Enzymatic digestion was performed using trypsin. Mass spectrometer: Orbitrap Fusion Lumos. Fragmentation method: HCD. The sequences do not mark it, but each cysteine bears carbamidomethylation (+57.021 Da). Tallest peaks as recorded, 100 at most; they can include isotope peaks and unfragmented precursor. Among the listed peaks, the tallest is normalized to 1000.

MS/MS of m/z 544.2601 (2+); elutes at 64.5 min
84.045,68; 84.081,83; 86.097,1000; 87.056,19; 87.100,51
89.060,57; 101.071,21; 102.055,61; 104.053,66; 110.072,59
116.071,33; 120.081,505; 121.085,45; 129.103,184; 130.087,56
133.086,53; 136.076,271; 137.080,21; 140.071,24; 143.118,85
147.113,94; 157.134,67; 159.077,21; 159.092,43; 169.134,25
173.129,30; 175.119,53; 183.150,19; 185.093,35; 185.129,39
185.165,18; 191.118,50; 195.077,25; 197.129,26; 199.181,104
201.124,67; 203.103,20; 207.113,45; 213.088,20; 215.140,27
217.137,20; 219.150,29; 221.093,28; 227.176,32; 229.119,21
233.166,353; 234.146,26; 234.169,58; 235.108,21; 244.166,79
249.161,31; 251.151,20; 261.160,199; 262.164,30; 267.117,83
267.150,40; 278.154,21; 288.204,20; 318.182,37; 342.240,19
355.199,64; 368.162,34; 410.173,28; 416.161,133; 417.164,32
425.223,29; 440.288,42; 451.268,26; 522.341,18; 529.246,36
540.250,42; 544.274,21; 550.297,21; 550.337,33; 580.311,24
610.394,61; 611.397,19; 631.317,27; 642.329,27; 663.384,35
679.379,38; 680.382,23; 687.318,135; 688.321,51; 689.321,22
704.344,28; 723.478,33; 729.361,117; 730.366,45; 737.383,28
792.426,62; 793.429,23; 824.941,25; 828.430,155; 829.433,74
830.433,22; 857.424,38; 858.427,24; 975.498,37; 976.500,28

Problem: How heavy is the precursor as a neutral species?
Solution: 1086.506 Da = 2 × (m/z − 1.00728).

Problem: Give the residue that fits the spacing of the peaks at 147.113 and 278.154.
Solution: Observed 131.041, residue mass 131.040, matched to methionine (M).

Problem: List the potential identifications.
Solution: ETGIFDFMK [99%]

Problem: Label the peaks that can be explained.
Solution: 147.11 = y(1) +K, 278.15 = y(2) +M, 425.22 = y(3) +F, 540.25 = y(4) +D, 687.32 = y(5) +F, 857.42 = y(7) +GI, 129.10 = y(1)-H2O, 130.09 = y(1)-NH3, 213.09 = b(2)-H2O, 102.06 = a(1), 203.10 = a(2), 318.18 = GIF internal, 410.17 = FDF internal, 84.05 = immonium E-H2O, 84.08 = immonium K-NH3, 86.10 = immonium L/I, 104.05 = immonium M, 120.08 = immonium F, 87.10 = immonium L/I+i, 121.09 = immonium F+i, 688.32 = y(5)+i, 689.32 = y(5)+2i, 858.43 = y(7)+i

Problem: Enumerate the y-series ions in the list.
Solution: y1, y2, y3, y4, y5 and y7.

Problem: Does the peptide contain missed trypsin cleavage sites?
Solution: Count: 0.